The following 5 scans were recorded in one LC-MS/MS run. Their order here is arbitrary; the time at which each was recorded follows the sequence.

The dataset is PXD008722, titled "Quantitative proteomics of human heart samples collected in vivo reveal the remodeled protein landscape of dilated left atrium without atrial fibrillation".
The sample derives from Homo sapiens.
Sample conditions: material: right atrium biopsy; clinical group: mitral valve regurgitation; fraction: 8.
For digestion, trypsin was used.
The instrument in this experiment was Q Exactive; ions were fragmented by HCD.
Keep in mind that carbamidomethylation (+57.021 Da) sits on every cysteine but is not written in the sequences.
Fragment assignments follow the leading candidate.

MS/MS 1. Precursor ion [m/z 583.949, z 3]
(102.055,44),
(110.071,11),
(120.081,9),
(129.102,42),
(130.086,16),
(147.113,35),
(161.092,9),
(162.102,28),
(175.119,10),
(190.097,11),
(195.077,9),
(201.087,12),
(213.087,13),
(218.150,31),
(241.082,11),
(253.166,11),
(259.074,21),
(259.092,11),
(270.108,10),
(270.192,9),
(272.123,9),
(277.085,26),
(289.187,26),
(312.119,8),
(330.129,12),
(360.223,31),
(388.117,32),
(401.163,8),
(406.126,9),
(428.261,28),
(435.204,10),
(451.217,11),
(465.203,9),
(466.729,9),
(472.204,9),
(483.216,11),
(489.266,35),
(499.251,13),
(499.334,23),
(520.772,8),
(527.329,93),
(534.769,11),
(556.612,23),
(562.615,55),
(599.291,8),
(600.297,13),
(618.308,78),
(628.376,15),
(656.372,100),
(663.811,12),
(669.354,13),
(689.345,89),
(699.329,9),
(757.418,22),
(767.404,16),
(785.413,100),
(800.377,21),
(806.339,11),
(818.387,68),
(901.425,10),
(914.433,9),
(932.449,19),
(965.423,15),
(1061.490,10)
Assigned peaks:
147.113,y1
218.150,y2
289.187,y3
360.223,y4
489.266,y5
618.308,y6
689.345,y7
818.387,y8
965.423,y9
483.216,y9++
270.192,b2
428.261,b4
527.329,b5
656.372,b6
785.413,b7
932.449,b8
466.729,b8++
1061.490,b9
129.102,y1-H2O
130.086,y1-NH3
600.297,y6-H2O
800.377,y8-H2O
901.425,y9-CH4SO
451.217,y9-CH4SO++
253.166,b2-NH3
767.404,b7-H2O
914.433,b8-H2O
499.334,a5
628.376,a6
757.418,a7
562.615,precursor-CH4SO+++
201.087,int(EA)
241.082,int(EE-H2O)
259.074,int(EM(+15.99)-H2O)
259.092,int(EE)
272.123,int(EAA)
277.085,int(EM(+15.99))
312.119,int(EAE-H2O)
330.129,int(EAE)
388.117,int(EEM(+15.99)-H2O)
401.163,int(AEEA)
406.126,int(EEM(+15.99))
102.055,imm E
Assignment: LRSAVEEM(+15.99)EAEEAAAK
Certainty: 0.99
Eluted at 19.8 min

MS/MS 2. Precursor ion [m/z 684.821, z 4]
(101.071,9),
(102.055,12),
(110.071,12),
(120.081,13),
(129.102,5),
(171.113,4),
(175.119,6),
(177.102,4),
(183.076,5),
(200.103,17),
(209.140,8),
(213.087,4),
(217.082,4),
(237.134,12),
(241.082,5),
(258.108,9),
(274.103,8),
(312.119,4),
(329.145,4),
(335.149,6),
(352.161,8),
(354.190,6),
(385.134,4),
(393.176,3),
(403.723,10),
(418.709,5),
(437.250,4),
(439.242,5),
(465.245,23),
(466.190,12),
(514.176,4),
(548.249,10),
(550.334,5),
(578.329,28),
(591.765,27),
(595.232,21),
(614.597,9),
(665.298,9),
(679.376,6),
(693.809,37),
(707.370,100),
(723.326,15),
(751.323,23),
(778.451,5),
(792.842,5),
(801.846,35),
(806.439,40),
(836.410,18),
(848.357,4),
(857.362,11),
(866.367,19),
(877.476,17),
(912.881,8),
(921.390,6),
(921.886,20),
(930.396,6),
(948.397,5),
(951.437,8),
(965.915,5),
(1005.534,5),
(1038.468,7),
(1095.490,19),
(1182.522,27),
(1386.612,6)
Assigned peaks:
175.119,y1
335.149,y2
466.190,y3
595.232,y4
723.326,y5
836.410,y6
418.709,y6++
951.437,y7
1038.468,y8
1095.490,y9
548.249,y9++
1182.522,y10
591.765,y10++
665.298,y11++
1386.612,y12
693.809,y12++
751.323,y13++
801.846,y14++
866.367,y15++
930.396,y16++
965.915,y17++
237.134,b2
352.161,b3
465.245,b4
578.329,b5
707.370,b6
354.190,b6++
806.439,b7
403.723,b7++
877.476,b8
439.242,b8++
1005.534,b9
792.842,y14-H2O++
857.362,y15-H2O++
921.390,y16-H2O++
921.886,y16-NH3++
209.140,a2
437.250,a4
550.334,a5
679.376,a6
171.113,int(VA)
200.103,int(AQ)
217.082,int(TD)
258.108,int(QE)
274.103,int(TDG)
329.145,int(AQE)
101.071,imm Q
102.055,imm E
110.071,imm H
120.081,imm F
Assignment: HVDLLEVAQETDGFSGSDLKEMCR
Certainty: 0.99
Eluted at 52.0 min

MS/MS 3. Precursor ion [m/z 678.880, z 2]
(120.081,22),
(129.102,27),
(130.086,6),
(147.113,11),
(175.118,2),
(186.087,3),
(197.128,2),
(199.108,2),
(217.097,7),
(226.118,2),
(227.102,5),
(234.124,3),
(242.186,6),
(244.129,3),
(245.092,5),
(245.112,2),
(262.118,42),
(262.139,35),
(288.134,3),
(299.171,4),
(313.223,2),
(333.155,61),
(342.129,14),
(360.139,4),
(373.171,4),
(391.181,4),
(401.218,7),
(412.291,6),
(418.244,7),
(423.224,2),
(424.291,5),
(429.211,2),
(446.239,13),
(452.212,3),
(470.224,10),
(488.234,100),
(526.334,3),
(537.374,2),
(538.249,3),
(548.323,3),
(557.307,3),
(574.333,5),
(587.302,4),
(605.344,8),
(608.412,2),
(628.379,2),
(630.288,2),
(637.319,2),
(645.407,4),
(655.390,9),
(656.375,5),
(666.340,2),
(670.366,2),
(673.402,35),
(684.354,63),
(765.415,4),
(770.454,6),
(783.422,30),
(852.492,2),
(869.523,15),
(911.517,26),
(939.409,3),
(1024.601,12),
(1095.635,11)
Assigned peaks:
147.113,y1
262.139,y2
391.181,y3
488.234,y4
587.302,y5
684.354,y6
783.422,y7
911.517,y8
1024.601,y9
605.344,y11++
262.118,b2
333.155,b3
446.239,b4
574.333,b5
673.402,b6
770.454,b7
869.523,b8
129.102,y1-H2O
130.086,y1-NH3
244.129,y2-H2O
245.112,y2-NH3
373.171,y3-H2O
470.224,y4-H2O
666.340,y6-H2O
765.415,y7-H2O
245.092,b2-NH3
429.211,b4-NH3
557.307,b5-NH3
655.390,b6-H2O
656.375,b6-NH3
852.492,b8-NH3
234.124,a2
418.244,a4
645.407,a6
670.366,precursor-NH3++
186.087,int(NA)
197.128,int(VP)
199.108,int(PE-CO)
227.102,int(PE)
242.186,int(LK)
299.171,int(NAL)
313.223,int(ALK)
342.129,int(PED)
412.291,int(ALKV)
423.224,int(PVPE)
424.291,int(KVPV)
538.249,int(PVPED)
120.081,imm F
Assignment: FNALKVPVPEDK
Certainty: 0.99
Eluted at 33.0 min

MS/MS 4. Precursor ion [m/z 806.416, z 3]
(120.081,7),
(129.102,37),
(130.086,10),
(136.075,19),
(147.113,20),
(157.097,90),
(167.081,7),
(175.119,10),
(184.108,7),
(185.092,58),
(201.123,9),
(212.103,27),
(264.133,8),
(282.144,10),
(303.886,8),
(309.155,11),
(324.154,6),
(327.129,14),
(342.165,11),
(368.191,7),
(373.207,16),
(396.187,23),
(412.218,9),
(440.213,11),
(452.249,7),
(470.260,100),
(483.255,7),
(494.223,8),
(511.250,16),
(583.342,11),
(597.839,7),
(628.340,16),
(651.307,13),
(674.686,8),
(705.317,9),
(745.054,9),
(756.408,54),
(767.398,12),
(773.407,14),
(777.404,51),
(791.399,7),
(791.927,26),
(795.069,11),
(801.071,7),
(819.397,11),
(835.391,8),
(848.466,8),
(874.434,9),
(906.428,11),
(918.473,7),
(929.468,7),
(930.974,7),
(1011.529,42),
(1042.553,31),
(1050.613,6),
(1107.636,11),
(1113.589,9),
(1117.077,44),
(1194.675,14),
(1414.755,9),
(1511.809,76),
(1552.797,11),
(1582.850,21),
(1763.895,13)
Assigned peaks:
147.113,y1
373.207,y3
470.260,y4
583.342,y5
1050.613,y9
1107.636,y10
1194.675,y11
597.839,y11++
1414.755,y13
1511.809,y14
756.408,y14++
1582.850,y15
791.927,y15++
848.466,y16++
1011.529,y19++
1117.077,y21++
745.054,y21+++
777.404,y22+++
185.092,b2
282.144,b3
396.187,b4
835.391,b8
906.428,b9
129.102,y1-H2O
130.086,y1-NH3
452.249,y4-H2O
167.081,b2-H2O
264.133,b3-H2O
157.097,a2
368.191,a4
184.108,int(PN-CO)
212.103,int(PN)
309.155,int(PPN)
324.154,int(PPE)
327.129,int(NPD)
440.213,int(PDNI)
511.250,int(PDNIA)
651.307,int(PNPDNI)
136.075,imm Y
Assignment: SPPNPDNIAPGYSGPLKEIPPEK
Certainty: 0.99
Eluted at 41.5 min

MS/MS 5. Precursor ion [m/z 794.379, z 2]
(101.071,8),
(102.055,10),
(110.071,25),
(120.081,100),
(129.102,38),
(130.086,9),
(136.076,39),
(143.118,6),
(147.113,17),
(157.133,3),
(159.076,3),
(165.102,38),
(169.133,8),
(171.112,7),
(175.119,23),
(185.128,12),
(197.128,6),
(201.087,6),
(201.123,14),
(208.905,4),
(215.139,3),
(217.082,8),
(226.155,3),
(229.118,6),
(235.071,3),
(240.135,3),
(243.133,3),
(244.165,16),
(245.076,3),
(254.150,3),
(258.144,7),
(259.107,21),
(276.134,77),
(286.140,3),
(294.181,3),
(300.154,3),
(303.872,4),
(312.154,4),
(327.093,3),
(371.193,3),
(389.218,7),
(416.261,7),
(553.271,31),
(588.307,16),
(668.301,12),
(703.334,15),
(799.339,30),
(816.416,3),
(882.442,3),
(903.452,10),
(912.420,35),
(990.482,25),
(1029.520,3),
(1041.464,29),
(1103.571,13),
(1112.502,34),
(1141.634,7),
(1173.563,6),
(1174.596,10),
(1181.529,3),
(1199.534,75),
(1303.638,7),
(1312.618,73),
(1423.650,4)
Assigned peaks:
175.119,y1
553.271,y4
668.301,y5
799.339,y6
912.420,y7
1041.464,y8
1112.502,y9
1199.534,y10
1312.618,y11
276.134,b2
389.218,b3
1423.650,y12-NH3
259.107,b2-NH3
159.076,int(SA)
201.087,int(AE)
201.123,int(LS)
215.139,int(EI-CO)
243.133,int(EI)
101.071,imm Q
102.055,imm E
120.081,imm F
136.076,imm Y
Assignment: FQLSAEIMDYQSR
Certainty: 0.99
Eluted at 51.1 min